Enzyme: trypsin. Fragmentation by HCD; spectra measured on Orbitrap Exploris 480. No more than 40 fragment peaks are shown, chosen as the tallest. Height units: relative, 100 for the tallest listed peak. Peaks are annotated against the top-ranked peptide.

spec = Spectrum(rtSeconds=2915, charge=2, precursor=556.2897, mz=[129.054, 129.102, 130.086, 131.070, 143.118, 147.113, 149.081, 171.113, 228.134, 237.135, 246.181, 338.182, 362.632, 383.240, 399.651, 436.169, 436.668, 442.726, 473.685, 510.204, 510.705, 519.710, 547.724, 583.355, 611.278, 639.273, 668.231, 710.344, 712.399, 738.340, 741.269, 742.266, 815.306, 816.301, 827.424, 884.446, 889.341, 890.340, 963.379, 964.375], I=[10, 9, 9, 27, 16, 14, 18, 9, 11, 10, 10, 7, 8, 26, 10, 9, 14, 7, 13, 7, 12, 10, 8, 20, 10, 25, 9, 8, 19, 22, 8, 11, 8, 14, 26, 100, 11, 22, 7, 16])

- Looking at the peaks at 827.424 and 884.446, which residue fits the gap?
  Gap 57.022: glycine (G), residue mass 57.021.

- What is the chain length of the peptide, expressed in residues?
  11 residues in total.

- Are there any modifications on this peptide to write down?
  No.

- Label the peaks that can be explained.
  [(147.113, "y(1) +K"), (246.181, "y(2) +V"), (383.240, "y(3) +H"), (583.355, "y(5) +SL"), (712.399, "y(6) +E"), (827.424, "y(7) +D"), (884.446, "y(8) +G"), (442.726, "y(8)++"), (228.134, "b(3) +GGL"), (129.102, "y(1)-H2O"), (130.086, "y(1)-NH3"), (338.182, "internal SLH")]

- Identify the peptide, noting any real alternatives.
  1) GGLGDESLHVK, high

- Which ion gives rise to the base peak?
  m/z 884.446 is due to y(8), that is, the last 8 residues (GDESLHVK), charge 1+.

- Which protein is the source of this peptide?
  Fructose-bisphosphate aldolase (MARPO_0031s0128, A0A2R6X7T8), residues 343 to 353.

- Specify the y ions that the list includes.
  y1, y2, y3, y5, y6, y7 and y8.

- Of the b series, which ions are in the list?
  b3.